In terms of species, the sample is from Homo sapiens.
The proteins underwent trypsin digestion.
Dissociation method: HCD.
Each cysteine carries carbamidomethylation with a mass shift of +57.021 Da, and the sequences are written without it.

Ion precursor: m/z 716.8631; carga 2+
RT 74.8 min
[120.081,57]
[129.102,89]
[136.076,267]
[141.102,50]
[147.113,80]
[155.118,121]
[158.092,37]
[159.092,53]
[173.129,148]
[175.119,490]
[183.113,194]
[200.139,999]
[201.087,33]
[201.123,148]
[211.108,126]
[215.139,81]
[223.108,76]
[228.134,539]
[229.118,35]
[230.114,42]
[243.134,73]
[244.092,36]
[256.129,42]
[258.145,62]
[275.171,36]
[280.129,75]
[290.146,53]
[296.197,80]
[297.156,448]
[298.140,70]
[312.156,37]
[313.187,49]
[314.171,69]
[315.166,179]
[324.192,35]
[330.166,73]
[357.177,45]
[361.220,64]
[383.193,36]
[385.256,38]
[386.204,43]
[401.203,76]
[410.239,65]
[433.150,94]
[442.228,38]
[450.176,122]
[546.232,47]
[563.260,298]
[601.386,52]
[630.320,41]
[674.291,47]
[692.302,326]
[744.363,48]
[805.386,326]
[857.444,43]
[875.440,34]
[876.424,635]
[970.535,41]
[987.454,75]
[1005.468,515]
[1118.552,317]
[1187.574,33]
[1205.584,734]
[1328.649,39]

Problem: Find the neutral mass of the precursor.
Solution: It is 1431.712 Da, since (m/z − 1.00728) × 2 gives that value.

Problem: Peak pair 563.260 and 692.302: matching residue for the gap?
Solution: Gap of 129.042 observed, consistent with residue mass 129.043 for glutamine (Q) with deamidation.

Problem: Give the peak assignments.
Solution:
m/z 158.092: y1-NH3+
m/z 173.129: internal LS-CO
m/z 175.119: y1+
m/z 183.113: internal LS-H2O
m/z 200.139: a2+
m/z 201.087: internal EA
m/z 201.123: internal LS
m/z 211.108: b2-NH3+
m/z 215.139: internal LE-CO
m/z 228.134: b2+
m/z 243.134: internal LE
m/z 290.146: y2+
m/z 297.156: b3-H2O+
m/z 298.140: b3-NH3+
m/z 312.156: internal SLE-H2O
m/z 314.171: internal LEA
m/z 315.166: b3+
m/z 330.166: internal SLE
m/z 401.203: internal SLEA
m/z 410.239: b4-H2O+
m/z 433.150: y3-NH3+
m/z 450.176: y3+
m/z 546.232: y4-NH3+
m/z 563.260: y4+
m/z 674.291: y5-H2O+
m/z 692.302: y5+
m/z 805.386: y6+
m/z 876.424: y7+
m/z 987.454: y8-H2O+
m/z 1005.468: y8+
m/z 1118.552: y9+
m/z 1187.574: y10-H2O+
m/z 1205.584: y10+

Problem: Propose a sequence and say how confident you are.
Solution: NLSLEAIQ(+0.98)LCDR (prob. 0.99)

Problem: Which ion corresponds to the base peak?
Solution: Ion: a2+. m/z: 200.139. Corresponds to the first 2 residues (NL), charge 1+, minus CO.

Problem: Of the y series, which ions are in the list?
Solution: y1, y2, y3, y4, y5, y6, y7, y8, y9 and y10.